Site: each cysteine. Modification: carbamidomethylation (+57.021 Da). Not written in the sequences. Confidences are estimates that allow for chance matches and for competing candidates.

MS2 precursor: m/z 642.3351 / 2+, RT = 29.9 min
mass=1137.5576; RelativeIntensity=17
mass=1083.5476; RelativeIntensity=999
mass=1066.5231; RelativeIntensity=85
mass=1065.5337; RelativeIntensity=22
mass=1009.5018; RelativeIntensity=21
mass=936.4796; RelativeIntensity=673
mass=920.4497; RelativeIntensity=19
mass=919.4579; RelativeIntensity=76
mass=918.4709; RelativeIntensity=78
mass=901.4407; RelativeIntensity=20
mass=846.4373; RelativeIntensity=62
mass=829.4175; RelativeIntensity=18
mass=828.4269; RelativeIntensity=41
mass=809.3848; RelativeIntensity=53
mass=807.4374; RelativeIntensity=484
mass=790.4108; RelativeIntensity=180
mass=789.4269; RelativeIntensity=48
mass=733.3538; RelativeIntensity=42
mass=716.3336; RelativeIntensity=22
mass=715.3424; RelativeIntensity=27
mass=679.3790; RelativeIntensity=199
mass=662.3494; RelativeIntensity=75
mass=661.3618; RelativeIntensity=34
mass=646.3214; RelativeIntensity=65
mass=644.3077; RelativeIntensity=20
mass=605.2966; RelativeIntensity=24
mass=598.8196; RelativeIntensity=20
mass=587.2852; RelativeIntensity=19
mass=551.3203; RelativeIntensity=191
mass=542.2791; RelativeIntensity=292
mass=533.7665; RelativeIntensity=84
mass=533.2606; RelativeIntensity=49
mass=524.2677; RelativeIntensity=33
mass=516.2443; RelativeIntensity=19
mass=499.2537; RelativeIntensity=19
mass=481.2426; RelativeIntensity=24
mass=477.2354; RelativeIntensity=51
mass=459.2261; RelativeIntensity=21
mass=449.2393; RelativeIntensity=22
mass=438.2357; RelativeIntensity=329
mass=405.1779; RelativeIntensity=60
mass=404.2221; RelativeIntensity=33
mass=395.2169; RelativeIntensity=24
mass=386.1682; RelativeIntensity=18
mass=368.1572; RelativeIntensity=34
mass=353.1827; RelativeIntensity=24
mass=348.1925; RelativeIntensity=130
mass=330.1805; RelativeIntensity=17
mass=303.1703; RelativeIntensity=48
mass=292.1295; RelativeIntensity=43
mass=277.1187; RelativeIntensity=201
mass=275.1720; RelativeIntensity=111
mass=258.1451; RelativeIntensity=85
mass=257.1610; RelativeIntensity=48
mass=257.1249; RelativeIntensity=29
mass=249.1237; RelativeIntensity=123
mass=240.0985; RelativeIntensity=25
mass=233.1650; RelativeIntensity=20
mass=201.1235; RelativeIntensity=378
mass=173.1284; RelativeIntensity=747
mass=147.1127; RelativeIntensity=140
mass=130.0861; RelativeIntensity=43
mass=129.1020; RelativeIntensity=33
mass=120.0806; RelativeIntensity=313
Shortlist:
1. SLFEQQLYQK 0.99
Modified residues: none
Calculated mass: 1282.6558 Da
Explained intensity: 93%
Bond coverage: 9 of 9
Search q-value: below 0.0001
Organism: Ferrimicrobium acidiphilum
Fragment ions: {"y8+": 1083.55, "a2+": 173.13, "y7+": 936.48, "y6+": 807.44, "b2+": 201.12, "y3+": 438.24, "immonium F": 120.08, "y8++": 542.28, "internal-FE": 277.12, "y5+": 679.38, "y4+": 551.32, "y6-NH3+": 790.41, "y1+": 147.11, "b3+": 348.19, "internal-FE-CO": 249.12, "y2+": 275.17, "y8-NH3+": 1066.52, "y2-NH3+": 258.15, "y8-NH3++": 533.77, "y7-H2O+": 918.47, "y7-NH3+": 919.46, "y5-NH3+": 662.35, "b7+": 846.44, "internal-FEQ": 405.18, "b4+": 477.24, "y2-H2O+": 257.16, "internal-YQ": 292.13, "y1-NH3+": 130.09, "b6+": 733.35, "b7-H2O+": 828.43, "internal-EQQ-H2O": 368.16, "y6++": 404.22, "y1-H2O+": 129.10, "internal-QQ": 257.12, "b6-H2O+": 715.34, "b5+": 605.30, "a4+": 449.24, "y8-H2O+": 1065.53, "b6-NH3+": 716.33, "b8+": 1009.50, "b4-H2O+": 459.23, "y9++": 598.82, "b5-H2O+": 587.29, "internal-EQQL": 499.25, "internal-EQQ": 386.17, "b7-NH3+": 829.42, "b3-H2O+": 330.18, "b9+": 1137.56}

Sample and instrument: The analysed material came from Ferrimicrobium acidiphilum DSM 19497. Conditions of this sample: strain: DSM 19497; material: cells. Digestion was done with trypsin. Tandem mass spectra were obtained on Orbitrap Fusion by means of HCD fragmentation.